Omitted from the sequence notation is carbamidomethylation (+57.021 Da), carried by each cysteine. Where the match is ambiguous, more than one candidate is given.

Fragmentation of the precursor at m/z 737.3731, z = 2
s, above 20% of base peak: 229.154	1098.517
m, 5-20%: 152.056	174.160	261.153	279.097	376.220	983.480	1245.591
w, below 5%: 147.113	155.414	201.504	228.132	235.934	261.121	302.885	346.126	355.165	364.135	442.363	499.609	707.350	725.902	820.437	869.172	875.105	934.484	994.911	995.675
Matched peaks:
229.154  y2+ +PI
376.220  y3+ +F
707.350  b6+
820.437  b7+ +I
983.480  b8+ +Y
1098.517  b9+ +D
1245.591  b10+ +F
279.097  int(YD)
Match: RVNSSYIYDFPI
Certainty: 85%
Other contenders: anything else [15%]
Modifications: none | Elemental formula: C69H100N16O20 | Precursor mass error: +1.1 ppm | Backbone bonds with an ion: 5 of 11 | Protein: Acetyl-CoA carboxylase (pod-2, H2L0M0) | Taxon: Caenorhabditis elegans | Neutral mass: 1472.732 Da | Specificity: one end was not made by the enzyme | Stretches of unproven order: R1-Y6, P11-I12

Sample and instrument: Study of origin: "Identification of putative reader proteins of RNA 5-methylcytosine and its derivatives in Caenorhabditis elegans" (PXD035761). The sample comes from Caenorhabditis elegans. Sample details: material: whole worm lysate, RNA bait pulldown; time: gravid adult; medium: NGM plates with E. coli HB101. The digest was prepared with trypsin. The data come from Q Exactive. Processing: isotope clusters collapsed and converted to charge 1; other peaks left as measured.